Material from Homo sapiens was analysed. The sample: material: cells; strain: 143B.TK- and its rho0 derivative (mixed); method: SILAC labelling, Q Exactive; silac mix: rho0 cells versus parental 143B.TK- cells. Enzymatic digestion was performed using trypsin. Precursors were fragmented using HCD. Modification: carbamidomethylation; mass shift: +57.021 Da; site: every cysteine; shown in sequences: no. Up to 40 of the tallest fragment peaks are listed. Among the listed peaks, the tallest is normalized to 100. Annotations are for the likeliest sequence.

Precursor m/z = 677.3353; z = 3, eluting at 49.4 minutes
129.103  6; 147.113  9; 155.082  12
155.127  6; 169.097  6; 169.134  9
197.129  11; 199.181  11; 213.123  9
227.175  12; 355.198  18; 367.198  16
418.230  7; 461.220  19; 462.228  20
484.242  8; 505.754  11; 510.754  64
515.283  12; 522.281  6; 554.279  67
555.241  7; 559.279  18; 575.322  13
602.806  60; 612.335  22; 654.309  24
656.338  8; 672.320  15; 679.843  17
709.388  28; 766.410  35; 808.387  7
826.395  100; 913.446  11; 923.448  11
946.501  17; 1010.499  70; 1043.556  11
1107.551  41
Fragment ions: y1 = 147.113; y4 = 418.230; y5 = 515.283; y6 = 612.335; y7 = 709.388; y8 = 766.410; y9 = 913.446; y10 = 1010.499; y10 2+ = 505.754; y11 = 1107.551; y11 2+ = 554.279; y12 2+ = 602.806; y14 2+ = 679.843; b2 = 197.129; b4 = 355.198; b5 = 484.242; b7 = 672.320; b9 = 826.395; b10 = 923.448; y1-H2O = 129.103; y10-CH4SO = 946.501; y11-CH4SO = 1043.556; y11-CH4SO 2+ = 522.281; b7-H2O = 654.309; b9-H2O = 808.387; a2 = 169.134; int PG = 155.082; int PA = 169.097
What it could be:
#1 VPASETSPGPPPM(ox)GPPPPSSK, 90%
#2 PVASETSPGPPPM(ox)GPPPPSSK, 5%
The order of two neighbouring residues is in doubt.
Formula: C89H140N22O30S
Mass error: +0.7 ppm
Intensity explained: 76%
Backbone bonds with an ion: 14 of 20
From protein: Steroid receptor RNA activator 1 (SRA1, Q9HD15)
Taxon: Homo sapiens
Measured neutral mass: 2028.984 Da
Residues whose order the peaks leave open: V1-P2, A3-S4, T6-S7, P8-G9, P18-S20